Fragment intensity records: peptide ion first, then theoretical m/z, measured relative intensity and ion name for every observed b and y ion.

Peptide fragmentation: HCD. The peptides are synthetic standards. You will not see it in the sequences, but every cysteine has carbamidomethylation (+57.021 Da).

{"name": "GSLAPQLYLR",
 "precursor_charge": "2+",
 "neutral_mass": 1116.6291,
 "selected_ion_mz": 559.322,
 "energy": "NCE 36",
 "mz_array": [789.462, 395.235, 860.499, 564.350, 692.409, 258.145, 175.119, 451.266, 329.182, 288.203, 973.583],
 "intensity_array": [1000, 170, 160, 130, 120, 110, 60, 60, 30, 20, 20],
 "ion": ["y6", "y6^2", "y7", "y4", "y5", "b3", "y1", "y3", "b4", "y2", "y8"]}

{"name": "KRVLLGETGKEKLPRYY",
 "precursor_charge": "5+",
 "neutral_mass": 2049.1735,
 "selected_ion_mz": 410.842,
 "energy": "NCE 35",
 "mz_array": [598.298, 299.653, 182.081, 720.878, 627.846, 711.382, 501.246, 577.322, 497.356, 548.811, 968.520, 345.145, 839.477, 398.756, 480.921, 249.182, 285.203, 334.234, 384.272, 418.900, 447.273, 305.724, 356.195, 385.217, 606.359, 610.440, 667.461, 692.367, 777.420, 420.242, 518.616],
 "intensity_array": [1000, 260, 190, 180, 140, 110, 100, 90, 60, 60, 60, 50, 50, 40, 40, 30, 30, 30, 30, 30, 30, 20, 20, 20, 20, 20, 20, 20, 20, 10, 10],
 "ion": ["y4", "y4^2", "y1", "y12^2", "y10^2", "y5", "y3", "y9^2", "b4", "y8^2", "y7", "y2", "y6", "b7^2", "y12^3", "b4^2", "b2", "b6^2", "b3", "y10^3", "b12^3", "b5^2", "y5^2", "y9^3", "b11^2", "b5", "b6", "y11^2", "y13^2", "y6^2", "y13^3"]}

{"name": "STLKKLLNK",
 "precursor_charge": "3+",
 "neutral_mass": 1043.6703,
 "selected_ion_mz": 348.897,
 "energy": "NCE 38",
 "mz_array": [261.156, 374.240, 147.113, 487.324, 615.419, 189.087, 743.514, 372.261, 428.803, 430.266, 558.361, 671.445],
 "intensity_array": [1000, 600, 550, 480, 430, 200, 150, 50, 40, 20, 20, 20],
 "ion": ["y2", "y3", "y1", "y4", "y5", "b2", "y6", "y6^2", "y7^2", "b4", "b5", "b6"]}

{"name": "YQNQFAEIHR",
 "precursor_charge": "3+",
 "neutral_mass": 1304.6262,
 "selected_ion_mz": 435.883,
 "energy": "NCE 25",
 "mz_array": [507.759, 554.305, 625.342, 772.410, 425.262, 292.129, 534.231, 312.178, 571.789, 681.299, 175.119, 313.174, 213.135, 386.709, 406.172, 277.656, 450.738, 900.469, 752.336, 881.379, 156.593],
 "intensity_array": [1000, 969, 929, 653, 612, 561, 531, 510, 326, 255, 235, 214, 194, 184, 82, 71, 71, 41, 31, 31, 20],
 "ion": ["y8^2", "y4", "y5", "y6", "y3", "b2", "b4", "y2", "y9^2", "b5", "y1", "y5^2", "y3^2", "y6^2", "b3", "y4^2", "y7^2", "y7", "b6", "b7", "y2^2"]}

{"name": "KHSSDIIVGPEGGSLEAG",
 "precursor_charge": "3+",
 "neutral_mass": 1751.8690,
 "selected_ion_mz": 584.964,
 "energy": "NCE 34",
 "mz_array": [147.076, 668.336, 781.420, 880.489, 682.844, 639.328, 582.306, 937.510, 391.214, 266.161, 555.252, 334.672, 469.259, 610.817, 739.386, 803.907, 440.748, 276.119, 353.193, 816.373, 1163.605, 389.203, 440.225, 873.395, 278.130, 517.785, 533.257],
 "intensity_array": [1000, 350, 340, 320, 210, 130, 120, 120, 100, 90, 90, 80, 60, 60, 60, 50, 40, 30, 30, 30, 30, 20, 20, 20, 10, 10, 10],
 "ion": ["y2", "b6", "b7", "b8", "b14^2", "b13^2", "b11^2", "b9", "b7^2", "b2", "b5", "b6^2", "b9^2", "b12^2", "b15^2", "b16^2", "b8^2", "y3", "b3", "y9", "b11", "y4", "b4", "y10", "b5^2", "b10^2", "y6"]}

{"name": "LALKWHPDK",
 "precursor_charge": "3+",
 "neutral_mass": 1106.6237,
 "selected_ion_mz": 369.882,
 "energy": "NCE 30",
 "mz_array": [359.193, 682.331, 147.113, 185.128, 262.140, 496.251, 341.669, 180.100, 426.307, 248.629, 481.266, 298.213, 612.387, 375.227, 749.446],
 "intensity_array": [1000, 300, 270, 270, 270, 230, 70, 60, 60, 50, 50, 40, 30, 10, 10],
 "ion": ["y3", "y5", "y1", "b2", "y2", "y4", "y5^2", "y3^2", "b4", "y4^2", "b8^2", "b3", "b5", "b6^2", "b6"]}

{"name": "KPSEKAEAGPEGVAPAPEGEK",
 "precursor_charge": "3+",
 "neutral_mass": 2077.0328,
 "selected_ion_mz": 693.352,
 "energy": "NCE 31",
 "mz_array": [727.362, 559.272, 798.399, 591.293, 364.185, 954.489, 640.828, 898.463, 676.346, 562.783, 630.309, 333.177, 590.796, 841.441, 975.476, 226.155, 770.404, 399.703, 897.468, 147.113, 442.230, 1083.532, 1181.580, 498.261, 1280.648, 1351.685, 449.735, 760.391, 1124.558, 1180.584, 1237.606, 462.219, 570.325, 926.950, 966.471, 157.097, 276.155, 280.140, 619.307],
 "intensity_array": [1000, 630, 490, 320, 230, 220, 210, 200, 180, 140, 120, 110, 100, 100, 100, 80, 80, 70, 70, 60, 60, 60, 60, 50, 40, 40, 30, 30, 30, 30, 30, 20, 20, 20, 20, 10, 10, 10, 10],
 "ion": ["y7", "y5", "y8", "b12^2", "y7^2", "y10", "b13^2", "b9", "b14^2", "b11^2", "y6", "y3", "y12^2", "b8", "y20^2", "b2", "b7", "y8^2", "y9", "y1", "b4", "y11", "b12", "b10^2", "b13", "b14", "b9^2", "b16^2", "b11", "y12", "y13", "y4", "b5", "y19^2", "b20^2", "b3^2", "y2", "y5^2", "y13^2"]}

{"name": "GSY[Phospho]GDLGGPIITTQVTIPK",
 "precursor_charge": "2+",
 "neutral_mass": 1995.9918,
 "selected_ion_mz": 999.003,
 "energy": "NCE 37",
 "mz_array": [244.166, 560.139, 388.090, 445.112, 887.520, 458.297, 147.113, 1324.783, 1000.604, 1210.741, 357.250, 557.366, 673.223, 787.266, 1267.762, 786.472, 685.424, 997.403, 730.244, 634.385, 1110.487, 145.061, 884.319, 1437.868, 1609.916],
 "intensity_array": [1000, 330, 200, 200, 200, 130, 120, 120, 100, 100, 90, 80, 80, 80, 80, 70, 60, 60, 50, 40, 40, 20, 20, 20, 20],
 "ion": ["y2", "b5", "b3", "b4", "y8", "y4", "y1", "y13", "y9", "y11", "y3", "y5", "b6", "b8", "y12", "y7", "y6", "b10", "b7", "y12^2", "b11", "b2", "b9", "y14", "y16"]}

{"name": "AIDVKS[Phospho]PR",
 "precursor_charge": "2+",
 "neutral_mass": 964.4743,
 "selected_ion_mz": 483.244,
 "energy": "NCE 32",
 "mz_array": [272.172, 300.155, 781.360, 175.119, 185.128, 391.184, 333.670, 567.265, 666.333, 447.726, 399.224, 439.170, 694.317, 284.136, 791.370, 527.319],
 "intensity_array": [1000, 370, 320, 230, 200, 150, 130, 120, 120, 80, 60, 60, 30, 20, 20, 10],
 "ion": ["y2", "b3", "y6", "y1", "b2", "y6^2", "y5^2", "y4", "y5", "y7^2", "b4", "y3", "b6", "y4^2", "b7", "b5"]}